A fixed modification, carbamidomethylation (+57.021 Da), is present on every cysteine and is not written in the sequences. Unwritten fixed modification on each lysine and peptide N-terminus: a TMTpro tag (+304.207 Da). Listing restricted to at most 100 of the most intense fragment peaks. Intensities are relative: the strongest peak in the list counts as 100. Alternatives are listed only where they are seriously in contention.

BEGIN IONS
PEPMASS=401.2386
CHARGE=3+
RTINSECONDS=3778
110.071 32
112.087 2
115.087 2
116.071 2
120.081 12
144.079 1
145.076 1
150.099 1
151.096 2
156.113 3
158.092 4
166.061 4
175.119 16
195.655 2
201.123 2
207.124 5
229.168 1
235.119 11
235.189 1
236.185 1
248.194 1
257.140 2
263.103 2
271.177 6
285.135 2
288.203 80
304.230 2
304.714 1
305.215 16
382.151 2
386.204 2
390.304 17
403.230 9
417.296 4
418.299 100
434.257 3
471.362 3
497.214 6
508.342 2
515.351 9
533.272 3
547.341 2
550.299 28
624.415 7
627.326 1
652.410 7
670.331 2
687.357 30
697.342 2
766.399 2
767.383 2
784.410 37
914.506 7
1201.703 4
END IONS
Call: LPHFDLR
Match confidence: high
Lower-ranked matches: none in contention
PTMs: only the fixed ones | Molecular formula: C50[13C]7H89N13[15N]2O13 | Error: -0.0 ppm | Intensity explained: 91% | Protein's organism: Rattus norvegicus
Interpreted peaks: y1 = 175.119, y2 = 288.203, y3 = 403.230, y4 = 550.299, y5 = 687.357, y6 = 784.410, b1 = 418.299, b2 = 515.351, b3 = 652.410, b5 = 914.506, y1-NH3 = 158.092, y2-NH3 = 271.177, y3-NH3 = 386.204, y4-NH3 = 533.272, y5-NH3 = 670.331, y6-H2O = 766.399, y6-NH3 = 767.383, a1 = 390.304, a3 = 624.415, prec = 1201.703, internal-PH-CO = 207.124, internal-PH = 235.119, internal-HF-CO = 257.140, internal-FD = 263.103, internal-HF = 285.135, internal-PHFD = 497.214, imm(H) = 110.071, imm(R-NH3) = 112.087, imm(F) = 120.081, cleaved tag = 305.215

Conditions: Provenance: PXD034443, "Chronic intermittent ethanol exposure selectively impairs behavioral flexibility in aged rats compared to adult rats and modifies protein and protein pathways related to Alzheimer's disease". Organism: Rattus norvegicus. Digest: trypsin. MS used: Q Exactive HF.